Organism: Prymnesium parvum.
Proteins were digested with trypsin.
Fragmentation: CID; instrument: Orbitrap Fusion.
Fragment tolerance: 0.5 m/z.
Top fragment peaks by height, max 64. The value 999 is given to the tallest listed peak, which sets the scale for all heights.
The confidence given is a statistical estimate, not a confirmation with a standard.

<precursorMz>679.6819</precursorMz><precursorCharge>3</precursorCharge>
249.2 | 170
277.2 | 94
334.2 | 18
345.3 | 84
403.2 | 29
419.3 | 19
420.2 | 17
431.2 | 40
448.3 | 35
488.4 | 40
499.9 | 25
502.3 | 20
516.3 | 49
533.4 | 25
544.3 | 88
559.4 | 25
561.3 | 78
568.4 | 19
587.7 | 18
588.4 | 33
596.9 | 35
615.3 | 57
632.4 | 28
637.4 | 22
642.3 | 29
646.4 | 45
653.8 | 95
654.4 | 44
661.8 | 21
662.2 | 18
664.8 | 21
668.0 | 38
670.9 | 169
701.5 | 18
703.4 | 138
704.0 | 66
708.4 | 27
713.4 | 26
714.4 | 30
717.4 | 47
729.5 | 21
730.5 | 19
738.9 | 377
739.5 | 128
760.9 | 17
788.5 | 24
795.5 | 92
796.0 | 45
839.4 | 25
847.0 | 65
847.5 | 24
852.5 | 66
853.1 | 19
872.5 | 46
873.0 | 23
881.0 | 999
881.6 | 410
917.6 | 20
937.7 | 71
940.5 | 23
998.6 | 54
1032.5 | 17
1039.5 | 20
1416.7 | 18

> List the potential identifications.
YLGNLAVNGHPAELGADPTK - almost certain, 99%

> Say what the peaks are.
y3 345.3, y6 588.4, y10 998.6, y10++ 499.9, y12++ 596.9, y13++ 653.8, y14++ 703.4, y15++ 738.9, y16++ 795.5, y17++ 852.5, y18++ 881.0, b2 277.2, b4 448.3, b5 561.3, b6 632.4, b10 1039.5, b17++ 847.0, b4-NH3 431.2, b5-NH3 544.3, b6-NH3 615.3, b7-H2O 713.4, b7-NH3 714.4, a2 249.2, a5 533.4

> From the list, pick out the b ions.
b2, b4, b5, b6, b10 and b17.

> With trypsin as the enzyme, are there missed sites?
Missed cleavages: none.